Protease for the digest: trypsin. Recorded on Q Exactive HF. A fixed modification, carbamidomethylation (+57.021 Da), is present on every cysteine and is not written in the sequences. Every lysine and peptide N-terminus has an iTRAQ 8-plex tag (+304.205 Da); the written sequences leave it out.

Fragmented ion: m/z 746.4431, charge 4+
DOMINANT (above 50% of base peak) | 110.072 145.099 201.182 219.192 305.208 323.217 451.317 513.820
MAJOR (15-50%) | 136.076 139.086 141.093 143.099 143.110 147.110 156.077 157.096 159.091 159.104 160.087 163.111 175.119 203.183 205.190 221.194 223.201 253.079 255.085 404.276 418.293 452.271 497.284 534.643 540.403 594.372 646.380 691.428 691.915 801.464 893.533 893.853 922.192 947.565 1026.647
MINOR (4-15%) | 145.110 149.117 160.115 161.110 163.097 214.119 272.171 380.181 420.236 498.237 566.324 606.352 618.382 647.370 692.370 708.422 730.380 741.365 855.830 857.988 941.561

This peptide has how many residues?
18 residues long.

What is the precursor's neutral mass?
By the relation M = (m/z − 1.00728) × 4, M is 2981.743 Da.

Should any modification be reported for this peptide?
No, none.

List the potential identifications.
IAEHKVEADILEPKPQPR
P(correct): 99%

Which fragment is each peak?
175.119 y1, 272.171 y2, 497.284 y4, 1026.647 y6, 513.820 y6++, 691.428 y9++, 566.324 y12+++, 855.830 y17+++, 418.293 b1, 618.382 b3, 594.372 b5++, 708.422 b7++, 801.464 b9++, 534.643 b9+++, 857.988 b10++, 110.072 imm(H)